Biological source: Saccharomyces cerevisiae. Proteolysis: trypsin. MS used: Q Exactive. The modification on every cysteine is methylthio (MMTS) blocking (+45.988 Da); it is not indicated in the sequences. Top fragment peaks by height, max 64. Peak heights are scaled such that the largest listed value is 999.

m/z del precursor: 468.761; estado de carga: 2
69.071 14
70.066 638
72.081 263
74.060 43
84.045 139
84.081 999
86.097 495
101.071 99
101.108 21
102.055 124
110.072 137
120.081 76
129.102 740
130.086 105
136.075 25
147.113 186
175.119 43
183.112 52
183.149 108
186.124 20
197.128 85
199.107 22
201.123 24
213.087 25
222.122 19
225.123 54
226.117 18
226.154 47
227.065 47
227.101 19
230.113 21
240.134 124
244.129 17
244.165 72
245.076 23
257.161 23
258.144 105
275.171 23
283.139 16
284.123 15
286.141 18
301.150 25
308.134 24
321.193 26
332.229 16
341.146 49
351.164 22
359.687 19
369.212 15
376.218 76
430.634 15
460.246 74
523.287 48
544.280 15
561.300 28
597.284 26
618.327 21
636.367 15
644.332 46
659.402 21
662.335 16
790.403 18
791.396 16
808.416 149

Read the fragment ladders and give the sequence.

With m/z 468.761 and charge 2+, the precursor has a neutral mass of 935.507 Da.

Beginning at water plus a proton (19.018), read the y ions from the C-terminus:
y1 147.113: +128.095 = K
y2 275.171: +128.058 = Q
y3 376.218: +101.047 = T
y4 523.287: +147.069 = F
y5 636.367: +113.080 = L/I
y7 808.416: +172.049 = a gap that could be D + G
From the final y ion to the full peptide (MH+): 128.10 = K

b ladder (N-terminus first), start = proton (1.007):
b2 186.124: +185.117 = a gap that could be G + K
b3 301.150: +115.026 = D
b5 561.300: +260.150 = a gap that could be F + L/I
b7 790.403: +229.103 = a gap that could be Q + T
Taking water and the last b ion from MH+ leaves 128.10 = K

Across the two ladders, b 186.124 to the complement of y 808.416: 57.02 = G

Sequence matched: KGDIFTQK (theoretical mass 935.508 Da). The ladders do not distinguish L from I.

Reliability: confident
Peaks accounted for: 147.113 [y1]; 275.171 [y2]; 376.218 [y3]; 523.287 [y4]; 636.367 [y5]; 808.416 [y7]; 186.124 [b2]; 301.150 [b3]; 561.300 [b5]; 790.403 [b7]; 129.102 [y1-H2O]; 130.086 [y1-NH3]; 257.161 [y2-H2O]; 258.144 [y2-NH3]; 791.396 [y7-NH3]; 283.139 [b3-H2O]; 284.123 [b3-NH3]; 199.107 [b4-NH3 2+]; 544.280 [b5-NH3]; 644.332 [b6-H2O]; 101.108 [a1]; 460.246 [prec-NH3 2+]; 286.141 [GDI internal]; 74.060 [immonium T]; 84.045 [immonium Q-NH3]; 84.081 [immonium K-NH3]; 86.097 [immonium L/I]; 101.071 [immonium Q]; 120.081 [immonium F]